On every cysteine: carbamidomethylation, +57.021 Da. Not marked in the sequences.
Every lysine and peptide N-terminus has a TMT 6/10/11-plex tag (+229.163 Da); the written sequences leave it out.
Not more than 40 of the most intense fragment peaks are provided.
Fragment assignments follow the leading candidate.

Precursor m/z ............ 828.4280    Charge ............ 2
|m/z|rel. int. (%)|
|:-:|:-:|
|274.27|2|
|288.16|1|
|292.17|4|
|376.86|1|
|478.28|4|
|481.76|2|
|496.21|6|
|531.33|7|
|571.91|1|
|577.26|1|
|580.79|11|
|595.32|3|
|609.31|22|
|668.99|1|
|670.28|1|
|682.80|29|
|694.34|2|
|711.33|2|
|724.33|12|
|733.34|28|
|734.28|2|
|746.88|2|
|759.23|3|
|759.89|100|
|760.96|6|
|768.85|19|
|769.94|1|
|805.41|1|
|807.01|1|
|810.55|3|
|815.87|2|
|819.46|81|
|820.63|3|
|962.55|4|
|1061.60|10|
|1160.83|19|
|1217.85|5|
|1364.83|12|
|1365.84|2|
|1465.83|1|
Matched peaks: y3 +TAT 292.17, y5 +GF 496.21, y6 +V 595.32, b6 962.55, b7 +V 1061.60, b8 +V 1160.83, b9 +G 1217.85, b10 +F 1364.83, b11 +T 1465.83, y5-H2O 478.28, precursor-H2O^2 819.46, b10 13C 1365.84
Suggested sequence: QSPQYEVVGFTAT
Match confidence: 99%
Theoretical neutral mass: 1654.8405 Da | Precursor mass error: +0.5 ppm | Share of listed intensity explained: 36% | Bond coverage: 6 of 12 | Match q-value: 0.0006 | Source protein: Cobalamin synthesis protein P47K (PAPYR_6463, A0ABQ8UME8) | Location: 586-598 | Termini: one end was not made by the enzyme | Order taken from the database: Q1-E6, A12-T13

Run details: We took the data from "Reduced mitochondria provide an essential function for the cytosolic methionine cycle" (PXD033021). The sample was sourced from Paratrimastix pyriformis. Conditions of this sample: material: cells; tmt channels: differential centrifugation subcellular fractions (LOPIT). Enzymatic digestion was performed using trypsin. Instrument: Orbitrap Fusion, CID. Fragment tolerance: 0.5 m/z.